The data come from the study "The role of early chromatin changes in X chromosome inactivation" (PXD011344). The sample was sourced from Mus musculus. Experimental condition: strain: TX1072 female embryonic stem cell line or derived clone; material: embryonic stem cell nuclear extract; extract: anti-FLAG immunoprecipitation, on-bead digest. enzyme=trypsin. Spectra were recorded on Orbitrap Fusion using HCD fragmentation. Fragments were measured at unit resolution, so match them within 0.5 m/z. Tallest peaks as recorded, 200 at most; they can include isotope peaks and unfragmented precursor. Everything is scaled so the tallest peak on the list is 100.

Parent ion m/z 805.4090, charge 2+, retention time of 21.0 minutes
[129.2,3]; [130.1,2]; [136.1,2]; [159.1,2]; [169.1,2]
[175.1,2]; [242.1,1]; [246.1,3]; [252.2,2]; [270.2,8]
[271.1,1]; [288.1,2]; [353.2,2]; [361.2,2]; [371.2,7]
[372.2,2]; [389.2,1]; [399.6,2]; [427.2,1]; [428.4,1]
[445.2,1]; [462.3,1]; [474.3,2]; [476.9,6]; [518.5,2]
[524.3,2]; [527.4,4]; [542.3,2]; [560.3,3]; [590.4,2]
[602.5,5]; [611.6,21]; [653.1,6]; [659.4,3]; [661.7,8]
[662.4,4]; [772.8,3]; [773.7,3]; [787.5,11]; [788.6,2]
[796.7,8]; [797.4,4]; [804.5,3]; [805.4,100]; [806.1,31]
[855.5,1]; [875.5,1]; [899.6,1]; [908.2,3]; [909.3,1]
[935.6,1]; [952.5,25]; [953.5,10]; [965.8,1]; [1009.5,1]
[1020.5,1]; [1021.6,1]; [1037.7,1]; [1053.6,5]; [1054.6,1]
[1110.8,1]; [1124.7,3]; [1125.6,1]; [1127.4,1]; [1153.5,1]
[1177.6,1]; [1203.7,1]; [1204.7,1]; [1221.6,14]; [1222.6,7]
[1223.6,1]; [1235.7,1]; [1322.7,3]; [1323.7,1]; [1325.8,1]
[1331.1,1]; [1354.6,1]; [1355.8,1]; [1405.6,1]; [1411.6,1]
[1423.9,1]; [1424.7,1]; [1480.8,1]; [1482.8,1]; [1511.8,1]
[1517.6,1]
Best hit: WTTPATPGHAQSLSR (99%)
Monoisotopic mass: 1608.8009 Da
Precursor mass error: +1.6 ppm
Matched intensity: 44%
Cleavages seen: 10 of 14
Protein's organism: Mus musculus
Ion assignments: 175.1 y1 | 270.2 b2-H2O | 288.1 b2 | 361.2 a3 | 371.2 b3-H2O | 372.2 b3-H2O 13C | 389.2 b3 | 428.4 y8^2 | 445.2 y4-NH3 | 462.3 y4 | 476.9 y9^2 | 527.4 y10^2 | 590.4 y5 | 602.5 y12-H2O^2 | 611.6 y12^2 | 653.1 y13-H2O^2 | 661.7 y13^2 | 796.7 precursor-H2O^2 | 855.5 y8 | 935.6 y9-NH3 | 952.5 y9 | 953.5 y9 13C | 1020.5 b10 | 1021.6 b10 13C | 1053.6 y10 | 1054.6 y10 13C | 1124.7 y11 | 1125.6 y11 13C | 1203.7 y12-H2O | 1204.7 y12-NH3 | 1221.6 y12 | 1222.6 y12 13C | 1235.7 b12 | 1322.7 y13 | 1323.7 y13 13C